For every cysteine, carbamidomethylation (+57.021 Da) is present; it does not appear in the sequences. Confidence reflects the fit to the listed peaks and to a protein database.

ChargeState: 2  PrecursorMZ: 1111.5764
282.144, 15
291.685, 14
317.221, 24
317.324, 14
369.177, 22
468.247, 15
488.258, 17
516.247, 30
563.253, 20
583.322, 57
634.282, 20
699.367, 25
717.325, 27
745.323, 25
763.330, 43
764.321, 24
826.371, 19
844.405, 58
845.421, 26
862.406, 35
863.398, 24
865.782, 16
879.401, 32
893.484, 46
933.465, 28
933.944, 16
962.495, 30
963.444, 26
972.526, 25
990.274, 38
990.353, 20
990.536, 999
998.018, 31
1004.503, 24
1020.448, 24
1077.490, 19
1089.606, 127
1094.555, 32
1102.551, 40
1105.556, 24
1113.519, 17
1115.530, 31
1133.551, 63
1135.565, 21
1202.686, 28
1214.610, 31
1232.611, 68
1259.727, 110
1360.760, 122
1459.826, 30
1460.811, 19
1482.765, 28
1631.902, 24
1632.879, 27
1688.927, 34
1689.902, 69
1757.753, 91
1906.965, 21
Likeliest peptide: EVASFGGDVTGLVPPNVHEGLK - 0.99
Protein's organism: Myxococcus xanthus; Neutral mass: 2221.138 Da
Assignments: 282.14: b3-H2O, 317.22: y3, 369.18: b4-H2O, 516.25: b5-H2O, 583.32: y5, 745.32: b8-H2O, 763.33: b8, 862.41: b9, 893.48: y8, 963.44: b10, 972.53: y9-H2O, 990.54: y9, 1020.45: b11, 1089.61: y10, 1102.55: parent-H2O 2+, 1105.56: a12, 1115.53: b12-H2O, 1133.55: b12, 1202.69: y11, 1214.61: b13-H2O, 1232.61: b13, 1259.73: y12, 1360.76: y13, 1459.83: y14, 1631.90: y16, 1688.93: y17

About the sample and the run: Sample: Myxococcus xanthus DK 1622. The sample: strain: DK1622 background; material: cells. Protease used: trypsin. Recorded with HCD fragmentation (instrument: Orbitrap Exploris 480).